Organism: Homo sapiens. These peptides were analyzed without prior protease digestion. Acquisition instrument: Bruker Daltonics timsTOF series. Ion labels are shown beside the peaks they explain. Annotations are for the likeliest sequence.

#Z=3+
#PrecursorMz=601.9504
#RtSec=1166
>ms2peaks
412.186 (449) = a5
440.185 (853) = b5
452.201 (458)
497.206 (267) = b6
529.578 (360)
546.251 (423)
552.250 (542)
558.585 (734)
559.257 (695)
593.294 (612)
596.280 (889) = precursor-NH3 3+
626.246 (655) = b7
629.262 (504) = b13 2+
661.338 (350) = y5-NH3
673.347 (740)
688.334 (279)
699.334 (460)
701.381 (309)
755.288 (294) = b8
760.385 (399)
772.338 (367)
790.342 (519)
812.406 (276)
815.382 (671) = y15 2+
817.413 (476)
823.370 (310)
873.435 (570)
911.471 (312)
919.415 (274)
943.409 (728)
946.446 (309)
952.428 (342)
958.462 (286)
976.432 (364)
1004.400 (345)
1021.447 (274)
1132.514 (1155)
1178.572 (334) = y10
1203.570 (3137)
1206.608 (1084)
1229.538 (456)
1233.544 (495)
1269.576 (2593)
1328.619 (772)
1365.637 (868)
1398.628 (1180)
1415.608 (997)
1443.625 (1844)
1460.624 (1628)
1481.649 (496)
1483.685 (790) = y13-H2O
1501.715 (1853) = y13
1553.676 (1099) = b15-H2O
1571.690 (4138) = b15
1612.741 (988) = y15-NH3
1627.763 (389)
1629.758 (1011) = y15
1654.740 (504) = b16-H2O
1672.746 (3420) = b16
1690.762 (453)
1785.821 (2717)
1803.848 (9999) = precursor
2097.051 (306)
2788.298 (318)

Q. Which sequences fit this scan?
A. SSGAHGEEGSARMWKTL
Est. probability: 0.99

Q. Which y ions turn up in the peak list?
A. y10, y13 and y15.